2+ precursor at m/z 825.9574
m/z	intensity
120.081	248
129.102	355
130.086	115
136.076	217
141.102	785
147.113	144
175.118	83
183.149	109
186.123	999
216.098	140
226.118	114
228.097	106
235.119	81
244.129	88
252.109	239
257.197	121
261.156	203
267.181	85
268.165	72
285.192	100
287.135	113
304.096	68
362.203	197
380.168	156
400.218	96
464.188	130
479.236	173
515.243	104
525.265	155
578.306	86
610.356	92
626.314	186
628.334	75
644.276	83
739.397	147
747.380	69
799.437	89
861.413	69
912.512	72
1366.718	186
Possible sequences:
  (cam)-KVSQALDILTYTNK | medium, 65%
  K(cam)VSQALDILTYTNK | very low, 20%
Same sequence; the site is what is uncertain.
Peak assignments, taking the likeliest candidate:
120.081	248	?
129.102	355	y1-H2O
130.086	115	y1-NH3
136.076	217	imm. Y
141.102	785	?
147.113	144	y1
175.118	83	?
183.149	109	?
186.123	999	b1
216.098	140	internal SQ
226.118	114	?
228.097	106	?
235.119	81	?
244.129	88	y2-NH3
252.109	239	?
257.197	121	a2
261.156	203	y2
267.181	85	b2-H2O
268.165	72	b2-NH3
285.192	100	b2
287.135	113	internal SQA
304.096	68	?
362.203	197	y3
380.168	156	?
400.218	96	b7++
464.188	130	?
479.236	173	?
515.243	104	?
525.265	155	y4
578.306	86	?
610.356	92	?
626.314	186	y5
628.334	75	?
644.276	83	?
739.397	147	y6
747.380	69	?
799.437	89	b7
861.413	69	?
912.512	72	b8
1366.718	186	y12

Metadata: The specimen is from Escherichia coli. Digestion enzyme: trypsin. Instrument = Q Exactive; fragmentation = HCD.